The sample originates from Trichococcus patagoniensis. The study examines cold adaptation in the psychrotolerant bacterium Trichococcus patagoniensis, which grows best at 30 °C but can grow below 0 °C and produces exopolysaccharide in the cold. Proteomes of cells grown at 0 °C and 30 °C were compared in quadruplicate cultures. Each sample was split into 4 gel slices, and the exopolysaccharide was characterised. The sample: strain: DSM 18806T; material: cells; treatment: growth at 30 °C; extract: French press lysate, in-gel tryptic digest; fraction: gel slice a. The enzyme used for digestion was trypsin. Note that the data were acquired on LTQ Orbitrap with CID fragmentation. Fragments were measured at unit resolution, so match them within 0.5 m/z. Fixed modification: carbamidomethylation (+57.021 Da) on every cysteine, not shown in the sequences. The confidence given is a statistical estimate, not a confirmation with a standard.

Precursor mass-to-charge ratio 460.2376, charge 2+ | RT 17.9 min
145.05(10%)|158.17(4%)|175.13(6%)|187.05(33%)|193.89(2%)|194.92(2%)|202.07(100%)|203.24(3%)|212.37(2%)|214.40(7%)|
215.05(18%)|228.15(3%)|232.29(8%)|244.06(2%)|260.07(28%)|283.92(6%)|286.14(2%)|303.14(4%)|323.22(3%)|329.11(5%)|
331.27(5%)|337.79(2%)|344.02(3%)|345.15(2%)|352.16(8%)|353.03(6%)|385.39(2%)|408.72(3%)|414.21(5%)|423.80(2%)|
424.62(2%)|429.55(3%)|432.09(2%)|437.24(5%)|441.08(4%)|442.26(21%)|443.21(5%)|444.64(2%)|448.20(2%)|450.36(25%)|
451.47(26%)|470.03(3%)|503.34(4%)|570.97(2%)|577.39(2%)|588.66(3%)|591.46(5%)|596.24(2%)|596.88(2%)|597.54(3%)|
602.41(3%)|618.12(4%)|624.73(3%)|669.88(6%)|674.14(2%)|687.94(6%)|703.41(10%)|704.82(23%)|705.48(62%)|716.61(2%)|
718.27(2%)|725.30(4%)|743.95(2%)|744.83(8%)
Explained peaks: 158.17 y1-17, 175.13 y1, 187.05 a2, 215.05 b2, 232.29 y2, 329.11 b3, 331.27 y3, 451.47 parent-18^2, 591.46 y5, 705.48 y6
Suggested sequence: TINEMVGR [good]
Modified residues: none | Molecular formula: C37H66N12O13S | Theoretical neutral mass: 918.4593 Da | Explained intensity: 31% | Protein match: Glutamate synthase (NADH) large subunit (C8U37_10539, A0A2T5IMV9) | Location: 1185-1192 | Organism: Trichococcus patagoniensis | Observed mass: 918.461 Da | Order not fixed by the main ion series: T1-I2, E4-M5